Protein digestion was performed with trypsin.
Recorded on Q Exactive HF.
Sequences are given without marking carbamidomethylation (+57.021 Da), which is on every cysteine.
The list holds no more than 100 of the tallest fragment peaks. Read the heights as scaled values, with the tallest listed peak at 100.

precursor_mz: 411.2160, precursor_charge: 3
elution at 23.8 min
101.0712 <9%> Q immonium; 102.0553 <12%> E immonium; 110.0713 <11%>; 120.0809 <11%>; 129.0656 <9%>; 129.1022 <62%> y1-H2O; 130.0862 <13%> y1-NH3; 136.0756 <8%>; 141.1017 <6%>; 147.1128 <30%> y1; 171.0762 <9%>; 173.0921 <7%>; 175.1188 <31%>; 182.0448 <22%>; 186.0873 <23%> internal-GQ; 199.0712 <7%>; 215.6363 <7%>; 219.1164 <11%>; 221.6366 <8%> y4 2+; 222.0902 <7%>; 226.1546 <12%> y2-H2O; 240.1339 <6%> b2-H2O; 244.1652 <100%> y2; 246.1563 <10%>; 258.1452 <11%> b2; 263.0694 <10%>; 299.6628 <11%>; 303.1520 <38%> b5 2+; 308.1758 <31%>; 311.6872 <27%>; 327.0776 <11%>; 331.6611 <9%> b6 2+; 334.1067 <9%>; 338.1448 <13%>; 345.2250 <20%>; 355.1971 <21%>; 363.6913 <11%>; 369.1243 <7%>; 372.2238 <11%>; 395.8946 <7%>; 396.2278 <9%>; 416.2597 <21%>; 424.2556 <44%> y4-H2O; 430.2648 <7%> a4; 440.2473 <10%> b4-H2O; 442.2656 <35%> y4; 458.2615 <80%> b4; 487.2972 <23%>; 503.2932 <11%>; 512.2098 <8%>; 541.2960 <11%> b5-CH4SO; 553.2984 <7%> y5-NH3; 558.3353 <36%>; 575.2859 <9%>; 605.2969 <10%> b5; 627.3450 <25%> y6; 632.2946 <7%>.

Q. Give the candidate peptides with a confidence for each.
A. KETVM[Oxidation]GQPTPK 0.99
Probably mixed in: DM[Oxidation]AAAAVR/2 at m/z 410.70, with 175.12 y1, 263.07 b2, 334.11 b3, 345.23 y3, 416.26 y4, 487.30 y5, 558.34 y6